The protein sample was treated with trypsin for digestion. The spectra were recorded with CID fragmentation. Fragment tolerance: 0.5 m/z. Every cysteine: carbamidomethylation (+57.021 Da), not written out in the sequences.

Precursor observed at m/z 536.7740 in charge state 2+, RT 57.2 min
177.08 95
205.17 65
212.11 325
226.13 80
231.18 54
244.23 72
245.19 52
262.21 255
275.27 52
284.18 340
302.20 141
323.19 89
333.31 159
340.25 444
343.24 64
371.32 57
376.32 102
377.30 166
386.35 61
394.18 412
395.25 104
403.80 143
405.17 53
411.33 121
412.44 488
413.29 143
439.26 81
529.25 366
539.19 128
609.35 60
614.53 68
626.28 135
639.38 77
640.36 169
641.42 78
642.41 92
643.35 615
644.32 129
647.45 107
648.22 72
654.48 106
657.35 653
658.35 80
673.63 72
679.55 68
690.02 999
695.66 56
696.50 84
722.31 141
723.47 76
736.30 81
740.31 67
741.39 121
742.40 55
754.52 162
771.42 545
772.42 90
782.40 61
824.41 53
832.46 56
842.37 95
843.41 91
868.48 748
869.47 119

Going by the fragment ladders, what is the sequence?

The precursor m/z of 536.7740 at charge 2+ translates to a neutral mass of 1071.533 Da.

y series, read from the C-terminus, beginning at water plus a proton (19.018):
y2 262.21: +243.19 = a gap that fits D + K/Q, or E + N, or G + W, or R + S (order open)
y3 333.31: +71.10 = A
y5 529.25: +195.94 = a gap that fits P + V (order open)
y6 657.35: +128.10 = K/Q
y7 771.42: +114.07 = N
y8 868.48: +97.06 = P
Between the last y ion and the whole peptide (MH+): 204.06 = a gap that fits F + G, or G + M(+15.99) (order open)

b series, read from the N-terminus, starting from a proton (1.007):
b2 205.17: +204.16 = a gap that fits F + G, or G + M(+15.99) (order open)
b3 302.20: +97.03 = P
b 643.35: +341.15 = a stretch that the mass alone does not identify
b 740.31: +96.96 = P
MH+ minus water minus the last b ion: 314.22 = a gap that fits K/Q + W (order open)

b 643.35 plus y 529.25 differs from the neutral mass plus two protons by 99.05 = V

Together the steps give <gap 204.16>PN(K/Q)VPA<gap 243.19>, with each open stretch written as its mass.

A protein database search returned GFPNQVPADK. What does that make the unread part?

Gap 204.16 -> GF (204.090)
Gap 243.19 -> DK (243.122)
The whole peptide comes to 1071.535 Da, against 1071.533 measured.

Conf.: confident, 99%
What each peak is: 177.08 a2 | 205.17 b2 | 244.23 y2-H2O | 262.21 y2 | 284.18 b3-H2O | 302.20 b3 | 333.31 y3 | 386.35 y7++ | 529.25 y5 | 626.28 b6-NH3 | 639.38 y6-H2O | 640.36 y6-NH3 | 641.42 y6-NH3 iso1 | 643.35 b6 | 644.32 b6 iso1 | 657.35 y6 | 658.35 y6 iso1 | 722.31 b7-H2O | 740.31 b7 | 771.42 y7 | 772.42 y7 iso1 | 868.48 y8 | 869.47 y8 iso1